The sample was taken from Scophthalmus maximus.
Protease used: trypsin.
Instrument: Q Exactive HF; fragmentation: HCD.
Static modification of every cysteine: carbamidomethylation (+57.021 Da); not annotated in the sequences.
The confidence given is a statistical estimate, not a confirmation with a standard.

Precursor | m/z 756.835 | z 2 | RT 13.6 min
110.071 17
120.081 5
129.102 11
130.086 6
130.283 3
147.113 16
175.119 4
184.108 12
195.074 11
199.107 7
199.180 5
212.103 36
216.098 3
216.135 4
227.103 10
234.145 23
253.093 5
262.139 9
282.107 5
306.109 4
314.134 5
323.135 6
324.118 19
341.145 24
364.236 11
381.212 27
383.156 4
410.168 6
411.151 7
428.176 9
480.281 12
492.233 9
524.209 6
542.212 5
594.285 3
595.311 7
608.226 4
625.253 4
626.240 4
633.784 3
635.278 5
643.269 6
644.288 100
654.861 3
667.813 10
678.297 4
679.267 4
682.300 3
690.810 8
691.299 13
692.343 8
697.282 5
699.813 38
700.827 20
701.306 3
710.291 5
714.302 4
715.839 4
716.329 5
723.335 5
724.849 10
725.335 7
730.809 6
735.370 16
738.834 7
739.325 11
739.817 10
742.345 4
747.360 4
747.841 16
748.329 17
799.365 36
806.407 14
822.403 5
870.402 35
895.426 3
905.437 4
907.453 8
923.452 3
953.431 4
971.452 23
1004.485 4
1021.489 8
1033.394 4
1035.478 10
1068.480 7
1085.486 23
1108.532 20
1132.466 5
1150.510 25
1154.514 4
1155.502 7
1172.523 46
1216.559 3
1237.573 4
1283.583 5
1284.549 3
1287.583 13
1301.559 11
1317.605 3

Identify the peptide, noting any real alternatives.
1. NPESNTAGM(ox)DVFSK	high, 99%

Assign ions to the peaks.
y11 1172.523; y13^2 699.813; y7 799.365; b2 212.103; y8 870.402; y3 381.212; b3 341.145; y9 971.452; y10 1085.486; y2 234.145; y11-CH4SO 1108.532; b3-NH3 324.118; prec-NH3^2 748.329; y1 147.113; y7-CH4SO 735.370; prec-H2O^2 747.841; y8-CH4SO 806.407; y13-NH3^2 691.299; a2 184.108; y4 480.281; y1-H2O 129.102; y12 1301.559; b2-NH3 195.074; internal-PE 227.103; y13-CH4SO^2 667.813; b4 428.176; y9-CH4SO 907.453; y13-H2O^2 690.810; y10-CH4SO 1021.489; y10-NH3 1068.480; internal-PE-CO 199.107; y5 595.311; y11-NH3 1155.502; b4-NH3 411.151; b6 643.269; b5-H2O 524.209; b4-H2O 410.168; b3-H2O 323.135; y1-NH3 130.086; internal-PES 314.134; b11 1132.466; immonium F 120.081; b5 542.212; b7-NH3 697.282; y6 742.345; b6-H2O 625.253; b10 1033.394; y9-H2O 953.431; y11-H2O 1154.514; b7 714.302; y12-CH4SO 1237.573; y2-H2O 216.135; b6-NH3 626.240; internal-NT 216.098; y12-NH3 1284.549

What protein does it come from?
Chloride intracellular channel protein (clic1, A0A8D3BF05), residues 146 to 159; the same sequence is also encoded elsewhere (other genes: 2).

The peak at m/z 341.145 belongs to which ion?
m/z 341.145 represents b3, namely the first 3 residues (NPE), charge 1+.